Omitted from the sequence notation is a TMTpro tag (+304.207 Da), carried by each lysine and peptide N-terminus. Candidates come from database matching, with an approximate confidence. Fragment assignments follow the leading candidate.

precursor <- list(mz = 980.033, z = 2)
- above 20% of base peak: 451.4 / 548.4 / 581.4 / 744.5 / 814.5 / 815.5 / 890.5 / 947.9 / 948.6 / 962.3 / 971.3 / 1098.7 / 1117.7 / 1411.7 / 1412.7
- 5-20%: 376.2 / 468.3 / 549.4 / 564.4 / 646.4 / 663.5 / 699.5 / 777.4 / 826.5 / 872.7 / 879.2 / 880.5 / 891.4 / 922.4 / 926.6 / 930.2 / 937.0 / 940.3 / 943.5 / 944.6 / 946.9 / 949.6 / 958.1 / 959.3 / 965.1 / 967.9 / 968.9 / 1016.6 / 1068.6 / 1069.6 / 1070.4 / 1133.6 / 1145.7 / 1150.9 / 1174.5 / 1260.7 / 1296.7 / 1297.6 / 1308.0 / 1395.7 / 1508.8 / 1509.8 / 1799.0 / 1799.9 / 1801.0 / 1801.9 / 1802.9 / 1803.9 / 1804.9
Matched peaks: y1+ +K 451.4; y2+ +P 548.4; y3+ +D 663.5; y4+ +Y 826.5; y6+ +GW 1069.6; b1+ +A 376.2; b4+ +AAQ 646.4; b5+ +M 777.4; b6+ +I 890.5; b8+ +GW 1133.6; b9+ +Y 1296.7; b10+ +D 1411.7; b11+ +P 1508.8; precursor-H2O++ 971.3; y2+ isotope 549.4; b6+ isotope 891.4; b9+ isotope 1297.6; b10+ isotope 1412.7; b11+ isotope 1509.8
Match: AAAQMIGWYDPK
Probability: 99%
Modified residues: only the fixed ones
Formula: C78[13C]14H141N17[15N]4O23S
Monoisotopic mass: 1958.0581 Da
Matched intensity: 42%
Backbone bonds with an ion: 8 of 11
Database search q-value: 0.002
Protein's organism: Homo sapiens
Peptide ends: one end was not made by the enzyme

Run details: Derived from Homo sapiens. Conditions of this sample: strain: HEK293T; material: cultured cells; extract: AHA-labelled newly synthesized proteins, streptavidin enrichment. Enzymatic digestion was performed using trypsin. Mass spectrometer: Orbitrap Fusion Lumos. Fragmentation method: CID. Fragment tolerance: 0.5 m/z.